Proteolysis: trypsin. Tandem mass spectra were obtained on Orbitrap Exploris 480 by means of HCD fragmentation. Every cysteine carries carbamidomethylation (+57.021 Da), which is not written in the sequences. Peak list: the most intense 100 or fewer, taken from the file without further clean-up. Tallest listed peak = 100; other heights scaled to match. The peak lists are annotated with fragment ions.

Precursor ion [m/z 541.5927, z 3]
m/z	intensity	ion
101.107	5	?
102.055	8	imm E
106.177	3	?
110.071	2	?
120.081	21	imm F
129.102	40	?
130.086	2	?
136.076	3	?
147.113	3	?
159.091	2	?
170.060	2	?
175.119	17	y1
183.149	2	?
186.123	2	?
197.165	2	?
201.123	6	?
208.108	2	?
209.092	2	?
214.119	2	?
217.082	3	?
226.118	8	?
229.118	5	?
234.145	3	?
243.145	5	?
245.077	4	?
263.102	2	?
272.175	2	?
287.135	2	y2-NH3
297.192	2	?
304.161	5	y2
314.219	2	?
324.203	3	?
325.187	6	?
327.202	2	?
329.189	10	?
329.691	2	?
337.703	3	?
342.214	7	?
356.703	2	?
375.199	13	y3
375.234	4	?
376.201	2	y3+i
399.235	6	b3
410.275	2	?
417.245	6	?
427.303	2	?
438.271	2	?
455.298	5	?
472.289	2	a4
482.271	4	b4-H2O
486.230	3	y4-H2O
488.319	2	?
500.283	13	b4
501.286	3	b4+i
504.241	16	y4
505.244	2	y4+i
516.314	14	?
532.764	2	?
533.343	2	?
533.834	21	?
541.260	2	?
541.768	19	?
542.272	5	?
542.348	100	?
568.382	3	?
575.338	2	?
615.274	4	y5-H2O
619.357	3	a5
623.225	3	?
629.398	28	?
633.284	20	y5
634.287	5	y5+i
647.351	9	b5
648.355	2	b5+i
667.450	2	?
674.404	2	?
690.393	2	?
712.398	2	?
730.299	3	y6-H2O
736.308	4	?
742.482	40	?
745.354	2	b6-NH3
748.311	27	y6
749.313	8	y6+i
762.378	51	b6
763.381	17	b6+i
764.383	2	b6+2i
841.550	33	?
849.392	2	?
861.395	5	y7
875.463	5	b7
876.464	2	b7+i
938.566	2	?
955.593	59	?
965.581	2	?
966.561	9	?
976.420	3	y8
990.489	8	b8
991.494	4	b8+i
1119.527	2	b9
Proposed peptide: RLETFDLDEEAER (secure)
Theoretical neutral mass: 1621.7584 Da
Error: -1.3 ppm
Intensity explained: 36%
Backbone bonds with an ion: 10 of 12
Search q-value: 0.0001
Protein: DNA-directed RNA polymerase subunit beta' (rpoC, A0ABY3GSF2)
Protein positions: 264-276
Organism: Streptomyces albidoflavus
Residues whose order the peaks leave open: R1-E3
Apparently also in the isolation window: KNVLLVIER, 2+, precursor 542.35. Ions: b2 243.145, b3 342.214, y3 417.245, b4 455.298, y4 516.314, b5 568.382, y5 629.398, b6 667.450, y6 742.482, y7 841.550, y8 955.593